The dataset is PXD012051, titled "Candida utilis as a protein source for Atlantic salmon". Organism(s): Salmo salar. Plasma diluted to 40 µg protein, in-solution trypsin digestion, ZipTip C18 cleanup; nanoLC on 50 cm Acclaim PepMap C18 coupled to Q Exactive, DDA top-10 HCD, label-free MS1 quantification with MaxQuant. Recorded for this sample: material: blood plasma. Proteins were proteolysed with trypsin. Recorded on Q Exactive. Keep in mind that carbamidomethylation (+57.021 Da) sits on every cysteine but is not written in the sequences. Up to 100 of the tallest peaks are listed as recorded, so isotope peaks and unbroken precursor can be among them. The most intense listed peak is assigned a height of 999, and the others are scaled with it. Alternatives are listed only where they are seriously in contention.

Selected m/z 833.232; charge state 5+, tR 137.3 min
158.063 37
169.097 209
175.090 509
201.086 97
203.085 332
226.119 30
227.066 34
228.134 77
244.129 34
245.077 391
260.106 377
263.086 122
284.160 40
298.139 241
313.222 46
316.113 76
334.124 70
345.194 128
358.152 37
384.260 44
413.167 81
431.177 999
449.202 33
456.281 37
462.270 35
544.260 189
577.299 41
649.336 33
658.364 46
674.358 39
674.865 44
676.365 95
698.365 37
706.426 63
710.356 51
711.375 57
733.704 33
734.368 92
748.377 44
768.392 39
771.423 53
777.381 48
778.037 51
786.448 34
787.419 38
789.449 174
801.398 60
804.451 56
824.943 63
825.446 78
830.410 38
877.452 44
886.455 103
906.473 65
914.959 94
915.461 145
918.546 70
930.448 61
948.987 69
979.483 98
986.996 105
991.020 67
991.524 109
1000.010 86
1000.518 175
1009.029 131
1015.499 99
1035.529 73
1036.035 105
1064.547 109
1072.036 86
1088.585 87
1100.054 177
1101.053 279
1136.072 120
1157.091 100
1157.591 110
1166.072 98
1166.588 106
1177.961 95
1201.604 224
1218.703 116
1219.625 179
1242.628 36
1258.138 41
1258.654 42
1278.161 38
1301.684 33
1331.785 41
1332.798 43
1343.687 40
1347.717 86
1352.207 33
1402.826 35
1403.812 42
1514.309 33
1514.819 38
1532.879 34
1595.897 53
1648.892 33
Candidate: MAGLGLYGHYVRPHVGTYLDEAITSIKGYLDKVLPAED - fairly high
Modifications: none
Chemical formula: C190H293N47O56S
Share of listed intensity explained: 54%
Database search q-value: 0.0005
Protein match: Apolipoprotein A-II (LOC106605687, A0A1S3RYP1)
Position in protein: 148-185
Species: Salmo salar
Order taken from the database: M1-A2, L4-Y18, L19-D20, A22-I23, T24-I26, G28-L30, K32-V33
Matched peaks: 431.177 y4, 175.090 a2, 245.077 y2-H2O, 260.106 b3, 203.085 b2, 1101.053 b20(2+), 298.139 internal PAE, 1201.604 y11-H2O, 169.097 internal PA, 544.260 y5, 1219.625 y11, 263.086 y2, 986.996 b18(2+), 886.455 y8, 201.086 internal EA, 734.368 b20(3+), 1347.717 y12, 413.167 y4-H2O, 825.446 y15(2+) iso1, 228.134 internal GLG, 316.113 y3-H2O, 334.124 y3, 824.943 y15(2+), 771.423 y7, 777.381 b21(3+), 674.865 y12(2+) iso1, 1343.687 b37(3+), 674.358 y12(2+), 456.281 internal LDKV, 358.152 internal YGH, 462.270 internal IKGY, 244.129 internal DK, 449.202 internal GYLD, 1301.684 y35(3+), 1648.892 y15